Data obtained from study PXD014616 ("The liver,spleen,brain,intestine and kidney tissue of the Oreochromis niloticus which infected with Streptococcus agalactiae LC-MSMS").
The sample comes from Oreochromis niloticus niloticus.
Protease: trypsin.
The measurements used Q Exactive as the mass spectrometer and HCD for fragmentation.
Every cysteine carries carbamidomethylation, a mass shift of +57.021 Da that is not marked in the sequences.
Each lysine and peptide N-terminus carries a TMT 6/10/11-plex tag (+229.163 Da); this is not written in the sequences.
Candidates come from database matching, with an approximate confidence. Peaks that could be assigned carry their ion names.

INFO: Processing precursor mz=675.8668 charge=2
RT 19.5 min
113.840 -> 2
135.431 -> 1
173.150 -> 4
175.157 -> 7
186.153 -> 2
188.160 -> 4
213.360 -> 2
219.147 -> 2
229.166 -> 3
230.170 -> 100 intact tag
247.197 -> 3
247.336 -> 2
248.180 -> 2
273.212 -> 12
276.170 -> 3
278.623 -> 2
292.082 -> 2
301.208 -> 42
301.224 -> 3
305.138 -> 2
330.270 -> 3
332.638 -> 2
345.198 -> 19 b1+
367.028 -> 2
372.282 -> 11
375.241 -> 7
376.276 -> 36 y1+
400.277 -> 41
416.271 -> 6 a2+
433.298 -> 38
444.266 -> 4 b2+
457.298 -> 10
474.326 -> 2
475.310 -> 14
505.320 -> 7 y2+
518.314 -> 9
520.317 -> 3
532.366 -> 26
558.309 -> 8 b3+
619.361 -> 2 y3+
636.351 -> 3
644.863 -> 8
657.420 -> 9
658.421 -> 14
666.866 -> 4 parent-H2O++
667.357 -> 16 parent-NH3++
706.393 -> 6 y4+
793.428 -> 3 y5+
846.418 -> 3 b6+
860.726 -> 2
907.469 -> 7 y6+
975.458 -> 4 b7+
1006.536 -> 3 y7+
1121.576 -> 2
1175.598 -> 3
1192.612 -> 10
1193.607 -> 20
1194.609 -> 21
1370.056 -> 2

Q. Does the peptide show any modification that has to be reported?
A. No, none.

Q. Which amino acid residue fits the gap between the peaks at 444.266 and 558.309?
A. Spacing 114.043 -> asparagine (N), residue mass 114.043.

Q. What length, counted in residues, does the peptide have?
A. Number of residues: 8.

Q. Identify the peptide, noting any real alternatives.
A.
#1 DVNSSNEK - 0.99

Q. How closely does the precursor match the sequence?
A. The mass error is -0.2 ppm, as the calculated m/z is 675.8669.